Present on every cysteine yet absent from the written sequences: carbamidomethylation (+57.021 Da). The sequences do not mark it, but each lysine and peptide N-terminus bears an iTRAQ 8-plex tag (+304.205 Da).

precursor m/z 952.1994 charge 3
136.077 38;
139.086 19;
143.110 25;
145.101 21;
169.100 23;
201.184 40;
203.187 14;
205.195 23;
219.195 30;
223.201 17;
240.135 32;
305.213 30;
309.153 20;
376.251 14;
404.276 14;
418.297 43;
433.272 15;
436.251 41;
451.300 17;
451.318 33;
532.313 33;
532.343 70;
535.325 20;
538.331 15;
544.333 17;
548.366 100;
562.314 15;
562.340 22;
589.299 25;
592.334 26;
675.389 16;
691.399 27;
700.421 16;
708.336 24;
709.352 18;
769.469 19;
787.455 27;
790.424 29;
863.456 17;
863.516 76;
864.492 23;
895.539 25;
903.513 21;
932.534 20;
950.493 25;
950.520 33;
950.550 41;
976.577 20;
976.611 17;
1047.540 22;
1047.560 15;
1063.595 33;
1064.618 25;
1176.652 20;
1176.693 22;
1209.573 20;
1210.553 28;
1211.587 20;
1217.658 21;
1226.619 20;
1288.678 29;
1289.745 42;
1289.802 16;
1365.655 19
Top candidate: EGALDLSGLGAIDTTQLFSLPK [probable, 90%]
Chemical formula: C114[13C]14H212N30[15N]2O40 | Precursor error: -6.5 ppm | Share of listed intensity explained: 18% | Protein: phosphoenolpyruvate carboxykinase (GTP) (PCK2, A0ABI7ZXR9) | Taxon: Felis catus | Measured neutral mass: 2853.576 Da | Order not fixed by the main ion series: E1-A3, S7-G8, L9-G10, A11-L17, F18-L20
Ion assignments:
136.077 38 = ?;
139.086 19 = ?;
143.110 25 = ?;
145.101 21 = ?;
169.100 23 = ?;
201.184 40 = ?;
203.187 14 = ?;
205.195 23 = ?;
219.195 30 = ?;
223.201 17 = ?;
240.135 32 = ?;
305.213 30 = tag ion;
309.153 20 = ?;
376.251 14 = ?;
404.276 14 = ?;
418.297 43 = ?;
433.272 15 = ?;
436.251 41 = ?;
451.300 17 = ?;
451.318 33 = y1;
532.313 33 = ?;
532.343 70 = ?;
535.325 20 = ?;
538.331 15 = ?;
544.333 17 = ?;
548.366 100 = y2;
562.314 15 = b3;
562.340 22 = ?;
589.299 25 = ?;
592.334 26 = ?;
675.389 16 = b4;
691.399 27 = ?;
700.421 16 = ?;
708.336 24 = ?;
709.352 18 = ?;
769.469 19 = ?;
787.455 27 = ?;
790.424 29 = b5;
863.456 17 = ?;
863.516 76 = ?;
864.492 23 = ?;
895.539 25 = y5;
903.513 21 = b6;
932.534 20 = ?;
950.493 25 = ?;
950.520 33 = ?;
950.550 41 = ?;
976.577 20 = ?;
976.611 17 = ?;
1047.540 22 = ?;
1047.560 15 = b8;
1063.595 33 = ?;
1064.618 25 = ?;
1176.652 20 = ?;
1176.693 22 = ?;
1209.573 20 = ?;
1210.553 28 = ?;
1211.587 20 = ?;
1217.658 21 = b10;
1226.619 20 = ?;
1288.678 29 = ?;
1289.745 42 = ?;
1289.802 16 = ?;
1365.655 19 = ?

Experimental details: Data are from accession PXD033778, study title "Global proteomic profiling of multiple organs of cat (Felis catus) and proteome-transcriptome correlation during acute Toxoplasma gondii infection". The sample under study is from Felis catus. Experimental condition: time: 7 days post-infection. Protease for the digest: trypsin. The experiment used TripleTOF 5600 as its mass spectrometer.